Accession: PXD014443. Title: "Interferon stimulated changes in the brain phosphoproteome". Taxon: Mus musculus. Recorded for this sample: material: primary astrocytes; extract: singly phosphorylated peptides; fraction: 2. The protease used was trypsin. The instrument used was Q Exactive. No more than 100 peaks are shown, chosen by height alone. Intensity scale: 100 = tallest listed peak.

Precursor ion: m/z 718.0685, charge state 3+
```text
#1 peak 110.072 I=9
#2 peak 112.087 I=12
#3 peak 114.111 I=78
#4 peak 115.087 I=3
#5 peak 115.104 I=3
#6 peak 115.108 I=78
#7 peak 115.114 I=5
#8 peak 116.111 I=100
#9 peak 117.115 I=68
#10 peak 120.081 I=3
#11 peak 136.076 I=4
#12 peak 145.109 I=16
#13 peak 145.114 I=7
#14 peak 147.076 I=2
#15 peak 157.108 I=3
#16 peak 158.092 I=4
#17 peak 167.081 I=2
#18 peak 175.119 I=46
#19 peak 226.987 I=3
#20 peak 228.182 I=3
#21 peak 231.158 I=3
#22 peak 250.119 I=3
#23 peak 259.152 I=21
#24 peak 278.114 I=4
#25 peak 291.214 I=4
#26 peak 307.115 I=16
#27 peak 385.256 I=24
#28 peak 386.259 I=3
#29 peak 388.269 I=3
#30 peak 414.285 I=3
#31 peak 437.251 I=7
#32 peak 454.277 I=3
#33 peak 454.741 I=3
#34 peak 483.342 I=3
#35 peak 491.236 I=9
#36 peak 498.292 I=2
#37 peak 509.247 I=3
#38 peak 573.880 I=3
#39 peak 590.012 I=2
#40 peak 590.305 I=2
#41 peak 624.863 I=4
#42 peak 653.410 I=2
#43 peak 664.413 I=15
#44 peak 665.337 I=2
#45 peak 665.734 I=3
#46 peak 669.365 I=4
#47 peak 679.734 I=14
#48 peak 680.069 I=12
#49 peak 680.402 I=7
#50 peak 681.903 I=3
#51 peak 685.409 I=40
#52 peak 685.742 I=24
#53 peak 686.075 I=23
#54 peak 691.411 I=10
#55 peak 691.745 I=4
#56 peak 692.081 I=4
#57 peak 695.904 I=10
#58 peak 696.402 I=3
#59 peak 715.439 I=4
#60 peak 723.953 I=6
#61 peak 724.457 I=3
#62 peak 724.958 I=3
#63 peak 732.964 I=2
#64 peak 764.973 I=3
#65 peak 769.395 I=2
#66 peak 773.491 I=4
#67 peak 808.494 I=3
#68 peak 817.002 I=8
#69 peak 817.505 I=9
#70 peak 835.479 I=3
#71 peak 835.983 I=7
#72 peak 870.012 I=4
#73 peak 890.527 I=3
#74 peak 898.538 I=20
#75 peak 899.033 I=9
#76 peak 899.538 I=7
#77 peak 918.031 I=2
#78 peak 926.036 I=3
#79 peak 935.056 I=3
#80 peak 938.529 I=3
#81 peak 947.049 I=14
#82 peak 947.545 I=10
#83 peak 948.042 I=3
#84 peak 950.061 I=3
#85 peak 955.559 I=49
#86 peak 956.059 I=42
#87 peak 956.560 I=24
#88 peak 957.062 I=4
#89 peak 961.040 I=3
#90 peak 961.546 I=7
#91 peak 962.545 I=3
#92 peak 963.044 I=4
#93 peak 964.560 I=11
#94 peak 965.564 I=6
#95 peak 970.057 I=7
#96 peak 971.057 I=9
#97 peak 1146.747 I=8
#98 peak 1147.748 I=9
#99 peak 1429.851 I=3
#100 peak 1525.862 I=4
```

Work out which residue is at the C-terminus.
R, arginine.

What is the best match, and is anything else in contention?
(+144.10)-NYSVGSRPLK(+144.10)PLS(+79.97)PLR (secure, 99%)

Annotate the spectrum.
116.11 tag reporter, 114.11 tag reporter, 115.11 tag reporter, 117.12 tag reporter, 175.12 y1, 685.41 prec-H3PO4^3, 685.74 prec-H3PO4^3 13C, 385.26 y3, 686.08 prec-H3PO4^3 13C2, 259.15 b1, 898.54 y15-H3PO4^2, 145.11 intact tag, 664.41 y6-H3PO4, 112.09 Imm-R-NH3, 695.90 b10^2, 899.03 y15-H3PO4^2 13C, 1147.75 y9-H3PO4 13C, 491.24 b3-H2O, 817.51 y14-H3PO4^2 13C, 1146.75 y9-H3PO4, 817.00 y14-H3PO4^2, 899.54 y15-H3PO4^2 13C2, 723.95 y12-H3PO4^2, 115.11 tag reporter, 136.08 Imm-Y, 158.09 y1-NH3, 773.49 y13-H3PO4^2, 509.25 b3, 573.88 y9-H3PO4^2, 115.10 tag reporter, 454.28 y4-H3PO4, 157.11 y1-H2O, 386.26 y3 13C, 835.48 b13-H3PO4^2, 696.40 b10^2 13C, 724.46 y12-H3PO4^2 13C, 454.74 b7^2, 724.96 y12-H3PO4^2 13C2, 231.16 a1, 483.34 int. PLK(+144.10), 590.31 b4-H2O, 665.34 b5

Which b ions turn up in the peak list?
b1, b3, b5, b7 and b10.

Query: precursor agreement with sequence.
The mass error is +1.3 ppm, as the calculated m/z is 718.0676.

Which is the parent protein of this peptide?
6-phosphofructo-2-kinase/fructose-2,6-bisphosphatase 2 (Pfkfb2, P70265), residues 484 to 499.

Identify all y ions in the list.
y1 and y3.